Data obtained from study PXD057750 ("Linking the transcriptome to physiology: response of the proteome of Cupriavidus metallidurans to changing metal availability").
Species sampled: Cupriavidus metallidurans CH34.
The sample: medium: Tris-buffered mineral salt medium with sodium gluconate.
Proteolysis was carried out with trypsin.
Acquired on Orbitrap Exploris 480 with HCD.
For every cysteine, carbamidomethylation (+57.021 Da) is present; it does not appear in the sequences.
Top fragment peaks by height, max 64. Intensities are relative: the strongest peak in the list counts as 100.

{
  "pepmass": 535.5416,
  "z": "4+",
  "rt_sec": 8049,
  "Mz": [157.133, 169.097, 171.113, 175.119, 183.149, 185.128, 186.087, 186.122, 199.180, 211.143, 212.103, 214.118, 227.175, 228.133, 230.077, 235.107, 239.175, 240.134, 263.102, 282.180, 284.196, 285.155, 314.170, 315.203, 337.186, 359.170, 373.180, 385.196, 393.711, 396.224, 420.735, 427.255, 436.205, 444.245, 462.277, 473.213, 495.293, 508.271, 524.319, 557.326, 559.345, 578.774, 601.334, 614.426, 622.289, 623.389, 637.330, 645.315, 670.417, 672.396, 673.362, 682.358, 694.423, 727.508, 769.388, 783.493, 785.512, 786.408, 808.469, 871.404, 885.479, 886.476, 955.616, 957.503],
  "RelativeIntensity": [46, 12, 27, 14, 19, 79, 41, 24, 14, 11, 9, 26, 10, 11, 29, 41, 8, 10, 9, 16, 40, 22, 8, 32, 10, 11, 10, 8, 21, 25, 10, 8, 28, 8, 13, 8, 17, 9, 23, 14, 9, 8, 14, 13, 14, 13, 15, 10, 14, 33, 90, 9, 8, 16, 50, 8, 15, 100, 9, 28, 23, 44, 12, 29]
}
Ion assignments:
y1 +R: 175.119
y5: 645.315
y7 +PE: 871.404
y7++: 436.205
y10++ +GLD: 578.774
y11++ +S: 622.289
b4: 444.245
b5 +I: 557.326
b6 +I: 670.417
b7 +L: 783.493
Match: SLKDIILLSGLDPEHFADR 90%
Calculated mass: 2138.1372 Da | Precursor mass error: +0.1 ppm | Backbone bonds with an ion: 9 of 18 | Protein match: Bacterial HORMA domain-containing protein (Rmet_2341, Q1LKV8)
Likely also present: LGLILAEIVK [z=2] - b2 171.113, b3 284.196, y5 559.345, y7 785.512, y9 955.616